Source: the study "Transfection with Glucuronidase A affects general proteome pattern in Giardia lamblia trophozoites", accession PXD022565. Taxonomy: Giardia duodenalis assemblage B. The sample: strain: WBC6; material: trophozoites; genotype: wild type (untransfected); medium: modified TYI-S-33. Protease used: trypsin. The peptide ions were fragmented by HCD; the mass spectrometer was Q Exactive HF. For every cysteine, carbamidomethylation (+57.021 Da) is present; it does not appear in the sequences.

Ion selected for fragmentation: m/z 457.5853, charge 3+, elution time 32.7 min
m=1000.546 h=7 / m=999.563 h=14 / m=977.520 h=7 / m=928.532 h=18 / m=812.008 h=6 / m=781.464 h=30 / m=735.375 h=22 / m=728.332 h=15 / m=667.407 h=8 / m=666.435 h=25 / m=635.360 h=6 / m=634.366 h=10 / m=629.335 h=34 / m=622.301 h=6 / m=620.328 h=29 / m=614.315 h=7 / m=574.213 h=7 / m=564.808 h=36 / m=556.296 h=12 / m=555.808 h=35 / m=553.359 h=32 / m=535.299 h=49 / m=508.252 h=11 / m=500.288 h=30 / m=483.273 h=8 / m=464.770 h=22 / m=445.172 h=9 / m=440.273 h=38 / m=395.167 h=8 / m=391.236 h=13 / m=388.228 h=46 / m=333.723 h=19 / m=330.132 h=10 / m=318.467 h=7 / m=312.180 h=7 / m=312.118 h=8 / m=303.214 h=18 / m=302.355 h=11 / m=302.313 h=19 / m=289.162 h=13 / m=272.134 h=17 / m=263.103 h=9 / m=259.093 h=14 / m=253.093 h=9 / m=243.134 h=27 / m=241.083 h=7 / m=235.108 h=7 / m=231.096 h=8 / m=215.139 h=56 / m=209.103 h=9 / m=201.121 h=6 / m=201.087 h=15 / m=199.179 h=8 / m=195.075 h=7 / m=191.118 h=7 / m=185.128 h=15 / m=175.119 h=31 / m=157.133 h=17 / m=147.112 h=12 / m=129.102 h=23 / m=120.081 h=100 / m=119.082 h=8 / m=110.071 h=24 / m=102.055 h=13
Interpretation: IEEAFDLLHRK
Match confidence: 99%
Theoretical neutral mass: 1369.7354 Da
Peaks accounted for:
120.081	imm. F
215.139	a2
440.273	y3
564.808	y9(2+)
555.808	y9-18(2+)
629.335	y10(2+)
553.359	y4
781.464	y6
500.288	y8(2+)
620.328	y10-18(2+)
243.134	b2
666.435	y5
110.071	imm. H
129.102	y1-18
464.770	y7(2+)
333.723	y5(2+)
303.214	y2
928.532	y7
201.087	internal EA
259.093	internal EE
999.563	y8
102.055	imm. E
391.236	y6(2+)
147.112	y1
556.296	y9-17(2+)
263.103	internal FD
231.096	internal EE-28
235.108	internal FD-28
241.083	internal EE-18